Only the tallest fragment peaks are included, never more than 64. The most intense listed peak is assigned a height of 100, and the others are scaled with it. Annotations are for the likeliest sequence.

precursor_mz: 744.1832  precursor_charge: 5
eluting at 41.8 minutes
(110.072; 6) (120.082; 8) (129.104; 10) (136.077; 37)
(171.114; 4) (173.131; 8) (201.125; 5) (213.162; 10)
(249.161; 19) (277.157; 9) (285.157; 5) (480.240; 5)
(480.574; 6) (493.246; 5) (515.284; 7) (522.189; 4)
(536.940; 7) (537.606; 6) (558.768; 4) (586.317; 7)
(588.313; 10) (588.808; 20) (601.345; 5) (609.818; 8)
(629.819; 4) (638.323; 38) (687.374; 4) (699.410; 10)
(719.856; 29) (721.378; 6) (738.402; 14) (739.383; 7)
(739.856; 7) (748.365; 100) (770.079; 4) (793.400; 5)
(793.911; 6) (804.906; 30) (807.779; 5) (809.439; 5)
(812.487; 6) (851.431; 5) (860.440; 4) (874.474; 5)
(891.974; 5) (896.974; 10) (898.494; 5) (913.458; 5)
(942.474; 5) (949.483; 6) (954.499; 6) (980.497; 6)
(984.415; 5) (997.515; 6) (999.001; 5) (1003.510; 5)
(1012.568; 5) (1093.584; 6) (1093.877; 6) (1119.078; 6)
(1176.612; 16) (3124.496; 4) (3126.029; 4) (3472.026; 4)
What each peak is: 110.07 -> imm H; 136.08 -> imm Y; 171.11 -> internal-VA; 173.13 -> internal-LS-CO; 201.13 -> internal-LS; 249.16 -> a2; 277.16 -> b2; 480.24 -> y13 3+; 480.57 -> y13 3+ M+1; 522.19 -> internal-YDQD; 536.94 -> y15 3+; 601.35 -> y5; 609.82 -> y11 2+; 629.82 -> y12-NH3 2+; 638.32 -> y12 2+; 719.86 -> y13 2+; 721.38 -> y6-NH3; 738.40 -> y6; 739.86 -> y14-NH3 2+; 748.37 -> y14 2+; 804.91 -> y15 2+; 809.44 -> y7; 896.97 -> y17 2+; 913.46 -> b16 2+; 984.42 -> b8; 1003.51 -> y9
Plausible peptides: {"IYYDQDADLSLLADKTVAIIGYGSQGHAHAQNLR": "strong, 90%"}
Monoisotopic mass: 3715.8594 Da | Precursor mass error: +5.4 ppm | Matched intensity: 61% | Backbone bonds with an ion: 13 of 33 | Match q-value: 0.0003 | From protein: Ketol-acid reductoisomerase (NADP(+)) (ilvC, A0A4P6I1G9) | Residues: 3-36 | Neutral mass: 3715.880 Da | Residues whose order the peaks leave open: I1-Y2, Y3-D8, L9-T16, A18-I19, S24-Q25, G26-H27, A30-R34

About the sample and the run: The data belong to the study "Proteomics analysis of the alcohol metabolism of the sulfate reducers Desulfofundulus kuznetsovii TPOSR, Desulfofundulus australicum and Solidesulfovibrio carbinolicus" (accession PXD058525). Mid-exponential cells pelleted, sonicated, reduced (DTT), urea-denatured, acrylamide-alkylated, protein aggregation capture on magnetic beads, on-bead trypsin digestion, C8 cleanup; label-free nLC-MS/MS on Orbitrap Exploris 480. Sample conditions: material: cells; genotype: wild type; treatment: electron donor: methanol; dose: 20 mM; medium: sulfate basal medium with cobalt and vitamin B12; time: mid-exponential phase. Peptides were produced with trypsin as the protease. Measured on Orbitrap Exploris 480 (HCD).